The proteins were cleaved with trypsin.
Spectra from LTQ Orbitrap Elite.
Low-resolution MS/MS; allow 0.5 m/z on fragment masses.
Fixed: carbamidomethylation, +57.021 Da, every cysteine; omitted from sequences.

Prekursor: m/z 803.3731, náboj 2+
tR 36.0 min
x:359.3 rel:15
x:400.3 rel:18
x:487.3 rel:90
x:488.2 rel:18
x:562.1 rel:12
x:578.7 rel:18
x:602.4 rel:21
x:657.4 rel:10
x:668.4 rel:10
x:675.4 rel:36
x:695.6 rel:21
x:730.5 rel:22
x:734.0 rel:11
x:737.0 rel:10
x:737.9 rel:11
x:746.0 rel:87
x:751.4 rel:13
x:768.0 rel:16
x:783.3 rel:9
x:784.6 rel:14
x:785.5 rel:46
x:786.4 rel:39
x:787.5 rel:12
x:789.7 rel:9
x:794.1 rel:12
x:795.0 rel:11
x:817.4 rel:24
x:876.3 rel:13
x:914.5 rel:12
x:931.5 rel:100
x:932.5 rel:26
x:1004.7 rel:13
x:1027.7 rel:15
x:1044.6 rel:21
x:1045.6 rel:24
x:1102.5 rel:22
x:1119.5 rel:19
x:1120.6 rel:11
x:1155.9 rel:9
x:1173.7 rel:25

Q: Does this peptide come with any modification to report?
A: No modification to report.

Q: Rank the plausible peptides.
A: DTSEELNSQDSPRK
Reliability: high

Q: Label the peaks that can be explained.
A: 400.3 (y3+), 487.3 (y4+), 488.2 (y4+ M+1), 602.4 (y5+), 657.4 (b6-H2O+), 675.4 (b6+), 695.6 (y12++), 730.5 (y6+), 746.0 (y13++), 817.4 (y7+), 914.5 (y8-NH3+), 931.5 (y8+), 932.5 (y8+ M+1), 1044.6 (y9+), 1102.5 (b10-NH3+), 1119.5 (b10+), 1120.6 (b10+ M+1), 1173.7 (y10+)

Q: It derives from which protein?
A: Na(+)/H(+) exchange regulatory cofactor NHE-RF (NHERF1, A0A8P0SA85), residues 299 to 312 (other genes whose proteins hold it: 1).

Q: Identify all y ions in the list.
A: y3, y4, y5, y6, y7, y8, y9, y10, y12 and y13.

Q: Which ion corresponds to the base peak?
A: At m/z 931.5: y8+, corresponding to the last 8 residues (NSQDSPRK), charge 1+.